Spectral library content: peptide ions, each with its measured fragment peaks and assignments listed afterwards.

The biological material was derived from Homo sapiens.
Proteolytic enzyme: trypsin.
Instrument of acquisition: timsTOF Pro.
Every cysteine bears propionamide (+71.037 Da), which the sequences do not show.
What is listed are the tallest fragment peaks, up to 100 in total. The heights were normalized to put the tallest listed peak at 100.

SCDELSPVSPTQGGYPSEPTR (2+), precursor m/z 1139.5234
373.223 | 50 y3; 441.097 | 17; 506.159 | 18 b4; 527.261 | 25; 558.145 | 15; 559.149 | 21; 573.257 | 31; 573.291 | 14; 592.252 | 17; 597.343 | 21;
599.346 | 30; 619.235 | 35 b5; 620.248 | 14; 624.259 | 17; 643.277 | 38; 653.259 | 25; 654.231 | 25; 655.197 | 19; 657.133 | 21; 671.235 | 32;
686.342 | 40 y6; 686.356 | 88; 688.345 | 16; 692.326 | 17; 695.142 | 27; 698.366 | 19; 705.391 | 23; 706.275 | 100 b6; 708.283 | 15; 713.295 | 14;
713.316 | 14; 737.340 | 18; 738.313 | 14; 744.331 | 16; 758.871 | 23; 763.289 | 19; 763.641 | 22; 786.890 | 21 y15^2; 787.375 | 27; 788.363 | 13;
830.890 | 27; 833.357 | 16; 855.758 | 14; 856.398 | 17; 883.384 | 14; 902.385 | 33 b8; 902.405 | 27; 904.405 | 34; 906.448 | 49 y8; 907.438 | 17;
962.435 | 12; 963.461 | 27 y9; 974.454 | 16; 976.855 | 26; 980.450 | 26; 989.424 | 34 b9; 990.424 | 35 b9 isotope; 1002.410 | 25; 1009.495 | 25; 1009.784 | 26;
1047.325 | 14; 1061.893 | 13; 1066.955 | 27; 1068.547 | 18; 1075.408 | 35; 1076.372 | 13; 1085.854 | 47; 1092.532 | 17; 1093.390 | 21; 1094.331 | 31;
1096.422 | 29; 1102.698 | 30; 1108.405 | 14; 1111.438 | 13; 1114.348 | 29; 1129.918 | 13; 1131.002 | 42 p-NH3^2; 1131.028 | 22; 1131.187 | 20; 1132.022 | 35;
1132.054 | 17; 1132.509 | 24; 1141.425 | 37; 1183.363 | 30; 1187.525 | 16 b11; 1204.551 | 16; 1234.445 | 15; 1244.528 | 23; 1288.609 | 14; 1291.623 | 24;
1376.645 | 17 y13; 1377.682 | 14; 1408.725 | 19; 1557.765 | 15; 1572.740 | 41; 1572.777 | 18 y15; 1574.000 | 17; 1592.683 | 16 b15; 1592.702 | 13; 1660.795 | 17
Reliability: 99%

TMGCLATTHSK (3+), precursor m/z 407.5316
204.082 | 26; 222.969 | 8; 226.085 | 6; 234.146 | 11 y2; 276.100 | 10; 278.144 | 6 y5-H2O^2; 287.153 | 13 y5^2; 290.122 | 8 b3; 292.655 | 11; 305.123 | 7;
318.128 | 11; 320.104 | 7; 328.147 | 10; 330.938 | 7; 335.188 | 10; 340.160 | 8 int. TTH; 341.071 | 9; 341.176 | 7; 342.163 | 8; 353.189 | 7 y3-H2O;
355.170 | 11; 355.201 | 7; 357.210 | 9; 357.224 | 10; 359.140 | 21; 371.202 | 20 y3; 372.197 | 7; 381.185 | 7; 382.204 | 6; 383.179 | 7;
383.210 | 17; 384.152 | 7; 384.682 | 9; 390.127 | 7; 390.202 | 8; 391.168 | 7; 416.228 | 13; 425.111 | 8; 426.240 | 10; 427.191 | 8 int. TTHS;
428.192 | 8; 430.229 | 15; 436.168 | 6 a4; 436.205 | 14; 439.242 | 8; 454.247 | 6 y4-H2O; 459.247 | 17; 462.208 | 9; 464.163 | 16 b4; 471.296 | 16;
472.254 | 24 y4; 472.297 | 16; 474.280 | 7; 475.266 | 8; 480.283 | 7; 496.294 | 16; 498.233 | 19; 501.283 | 7; 506.274 | 13; 518.257 | 11;
519.117 | 6; 524.283 | 11; 530.308 | 7; 534.281 | 8; 538.238 | 8; 554.279 | 11; 555.246 | 12; 556.257 | 8; 556.331 | 7; 557.303 | 10;
573.300 | 100 y5; 583.324 | 11; 584.284 | 12; 585.339 | 13; 585.356 | 8; 586.339 | 19; 590.305 | 7; 593.304 | 10; 608.323 | 9; 611.329 | 8;
612.326 | 9; 615.318 | 10; 616.347 | 7; 626.325 | 48 y6-H2O; 628.311 | 7; 644.335 | 65 y6; 644.350 | 6; 655.370 | 6; 658.355 | 9; 674.333 | 8;
690.351 | 7; 692.310 | 7; 695.382 | 7; 719.324 | 7; 722.399 | 9; 725.374 | 6; 739.419 | 10 y7-H2O; 757.415 | 60 y7; 811.438 | 18; 860.423 | 8
Reliability: 99%

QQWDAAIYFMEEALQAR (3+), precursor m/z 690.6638
246.157 | 4 y2; 259.094 | 6 int. EE; 261.148 | 5; 279.115 | 4 int. FM; 330.130 | 4 int. EEA; 369.178 | 5; 373.152 | 8 int. WDA; 374.214 | 13 y3; 380.127 | 4; 398.183 | 5;
426.176 | 5 b3-NH3; 445.171 | 6; 461.173 | 5 int. MEEA; 486.233 | 4; 487.301 | 22 y4; 487.727 | 6; 488.729 | 8; 489.238 | 6; 489.281 | 5; 489.302 | 4;
495.253 | 5; 499.258 | 4; 512.251 | 5; 513.254 | 9; 518.297 | 4; 531.815 | 5; 532.207 | 5; 537.202 | 5 int. FMEE; 538.273 | 4; 541.210 | 15 b4-NH3;
549.142 | 6; 557.276 | 7; 558.337 | 38 y5; 562.770 | 5; 567.753 | 4; 569.291 | 5; 572.245 | 10; 590.829 | 5; 596.231 | 4; 599.239 | 6;
604.748 | 5; 608.239 | 7; 611.716 | 6; 612.241 | 16 b5-NH3; 615.251 | 4; 627.313 | 6; 629.268 | 8 b5; 630.354 | 4; 638.333 | 4; 643.239 | 4;
646.772 | 4; 648.253 | 4; 657.331 | 6; 661.245 | 25; 662.347 | 5; 669.365 | 5 y6-H2O; 681.337 | 5; 682.296 | 9 b6-H2O; 683.280 | 11 b6-NH3; 685.327 | 6;
687.379 | 51 y6; 693.346 | 4; 696.345 | 4; 700.269 | 4; 700.304 | 39 b6; 716.360 | 4; 754.400 | 5; 774.332 | 8; 775.406 | 6; 783.375 | 5;
786.392 | 5; 788.858 | 4; 795.378 | 4 b7-H2O; 796.362 | 10 b7-NH3; 797.379 | 5; 798.415 | 9 y7-H2O; 799.403 | 9 y7-NH3; 807.427 | 7; 813.386 | 35 b7; 816.419 | 100 y7;
830.470 | 7; 869.406 | 6; 872.489 | 23; 896.462 | 15; 897.454 | 4; 897.479 | 5; 930.441 | 4 y8-NH3; 945.514 | 15; 947.463 | 41 y8; 959.439 | 13 b8-NH3;
973.434 | 5; 976.455 | 14 b8; 978.459 | 6; 990.429 | 11; 1079.513 | 4; 1090.633 | 4; 1094.527 | 33 y9; 1124.495 | 5; 1124.527 | 5; 1257.583 | 5 y10
Reliability: 99%